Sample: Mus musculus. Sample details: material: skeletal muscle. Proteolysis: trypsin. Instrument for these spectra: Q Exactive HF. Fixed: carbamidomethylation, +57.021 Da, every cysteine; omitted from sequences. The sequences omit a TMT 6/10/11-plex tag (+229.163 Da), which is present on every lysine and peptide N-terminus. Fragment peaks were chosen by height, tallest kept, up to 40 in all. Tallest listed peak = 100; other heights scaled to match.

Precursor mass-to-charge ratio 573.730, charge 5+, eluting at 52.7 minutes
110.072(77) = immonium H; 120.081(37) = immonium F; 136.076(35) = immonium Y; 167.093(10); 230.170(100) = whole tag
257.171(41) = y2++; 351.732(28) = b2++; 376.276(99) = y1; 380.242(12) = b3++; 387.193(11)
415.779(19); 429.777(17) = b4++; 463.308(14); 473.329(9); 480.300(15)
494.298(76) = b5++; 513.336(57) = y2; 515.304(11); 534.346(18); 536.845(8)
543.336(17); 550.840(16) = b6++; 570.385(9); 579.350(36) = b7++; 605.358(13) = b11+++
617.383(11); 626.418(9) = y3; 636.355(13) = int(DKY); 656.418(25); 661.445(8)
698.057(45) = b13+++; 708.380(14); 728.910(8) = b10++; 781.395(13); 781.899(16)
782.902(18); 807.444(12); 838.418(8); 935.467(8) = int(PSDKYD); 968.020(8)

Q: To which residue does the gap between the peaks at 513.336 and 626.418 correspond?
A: That is a gap of 113.082, so it matches leucine or isoleucine (L/I) (residue mass 113.084).

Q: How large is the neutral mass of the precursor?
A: Subtract 1.00728 from the m/z and multiply the result by 5: 2863.614 Da.

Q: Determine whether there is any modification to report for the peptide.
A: No modifications to list.

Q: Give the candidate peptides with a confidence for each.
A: KDGVELGPSDKYDFLHK - 0.90

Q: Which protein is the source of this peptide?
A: Obscurin (Obscn, A2AAJ9), residues 3113 to 3129.

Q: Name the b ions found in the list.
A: b2, b3, b4, b5, b6, b7, b10, b11 and b13.

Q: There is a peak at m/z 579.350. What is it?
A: The identity of the m/z 579.350 peak is b7++: the first 7 residues (KDGVELG), charge 2+.